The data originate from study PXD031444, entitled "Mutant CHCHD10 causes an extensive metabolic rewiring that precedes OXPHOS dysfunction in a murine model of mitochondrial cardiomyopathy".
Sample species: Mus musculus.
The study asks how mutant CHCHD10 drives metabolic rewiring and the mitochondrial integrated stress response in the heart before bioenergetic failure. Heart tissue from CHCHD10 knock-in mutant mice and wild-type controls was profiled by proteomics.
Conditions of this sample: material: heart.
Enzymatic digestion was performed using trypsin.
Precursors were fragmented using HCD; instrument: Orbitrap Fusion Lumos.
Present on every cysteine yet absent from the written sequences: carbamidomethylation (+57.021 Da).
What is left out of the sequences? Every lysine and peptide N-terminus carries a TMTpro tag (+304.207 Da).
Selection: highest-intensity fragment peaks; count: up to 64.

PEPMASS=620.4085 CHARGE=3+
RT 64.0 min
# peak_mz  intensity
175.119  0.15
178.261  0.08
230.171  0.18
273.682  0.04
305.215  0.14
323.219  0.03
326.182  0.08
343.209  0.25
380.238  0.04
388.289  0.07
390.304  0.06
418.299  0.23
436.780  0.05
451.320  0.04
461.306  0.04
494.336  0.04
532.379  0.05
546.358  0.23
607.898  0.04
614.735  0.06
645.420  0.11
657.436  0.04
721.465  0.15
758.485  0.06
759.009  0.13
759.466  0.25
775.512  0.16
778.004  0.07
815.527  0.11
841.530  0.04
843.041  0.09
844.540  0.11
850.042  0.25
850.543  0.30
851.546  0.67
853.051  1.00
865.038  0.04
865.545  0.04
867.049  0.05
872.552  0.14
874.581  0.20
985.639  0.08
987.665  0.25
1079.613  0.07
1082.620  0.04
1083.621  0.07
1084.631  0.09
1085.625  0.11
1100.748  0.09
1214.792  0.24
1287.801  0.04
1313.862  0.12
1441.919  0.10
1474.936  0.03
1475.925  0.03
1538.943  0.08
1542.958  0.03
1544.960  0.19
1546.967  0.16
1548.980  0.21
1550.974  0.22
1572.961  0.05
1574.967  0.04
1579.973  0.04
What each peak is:
y1: 175.119
y3: 343.209
y4: 775.512
y5: 874.581
y6: 987.665
y6++: 494.336
y7: 1100.748
y8: 1214.792
y8++: 607.898
y9: 1313.862
y9++: 657.436
y10: 1441.919
y10++: 721.465
b1: 418.299
b2: 546.358
b3: 645.420
b4: 759.466
b5: 872.552
b6: 985.639
b8++: 759.009
y3-NH3: 326.182
y4-NH3: 758.485
a1: 390.304
precursor-NH3+++: 614.735
internal VK: 532.379
whole tag: 305.215
ID: LQVNILVKPAR
Assignment confidence: confident, 99%
Next best: none
PTMs: only the fixed ones; Elemental formula: C73[13C]14H153N19[15N]4O20; Matched intensity: 41%; Cleavages seen: 9 of 10; From protein: Platelet glycoprotein 4 (Cd36, Q08857); Location: 387-397; Precursor neutral mass: 1858.204 Da; Residues the ladder does not order: P9-A10